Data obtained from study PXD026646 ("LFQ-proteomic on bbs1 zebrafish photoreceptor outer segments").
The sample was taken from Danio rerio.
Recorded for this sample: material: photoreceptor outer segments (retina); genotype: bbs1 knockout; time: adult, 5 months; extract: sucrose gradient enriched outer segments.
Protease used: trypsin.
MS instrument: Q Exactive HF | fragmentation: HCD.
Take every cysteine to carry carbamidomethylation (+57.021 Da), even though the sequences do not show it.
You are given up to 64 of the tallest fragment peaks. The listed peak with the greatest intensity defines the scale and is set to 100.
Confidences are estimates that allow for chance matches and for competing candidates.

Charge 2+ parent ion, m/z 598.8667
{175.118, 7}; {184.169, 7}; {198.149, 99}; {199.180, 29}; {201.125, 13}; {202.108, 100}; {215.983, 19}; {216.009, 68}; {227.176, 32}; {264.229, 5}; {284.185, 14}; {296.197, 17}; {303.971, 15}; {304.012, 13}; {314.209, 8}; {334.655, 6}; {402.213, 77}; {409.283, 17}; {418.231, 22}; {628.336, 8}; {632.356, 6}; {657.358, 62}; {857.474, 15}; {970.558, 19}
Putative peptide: LLLSLPAAPSSK
ID confidence: 90%
Other possibilities: none
PTMs: none
Monoisotopic mass: 1195.7176 Da
Bonds covered: 4 of 11
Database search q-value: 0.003
Protein match: Optic atrophy 3 protein homolog (opa3, Q1L9A2)
Species: Danio rerio
What each peak is:
mz,ion
199.180,a2
227.176,b2
296.197,internal LLS-H2O
314.209,internal LLS
409.283,b4-H2O
418.231,y4
657.358,y7
857.474,y9
970.558,y10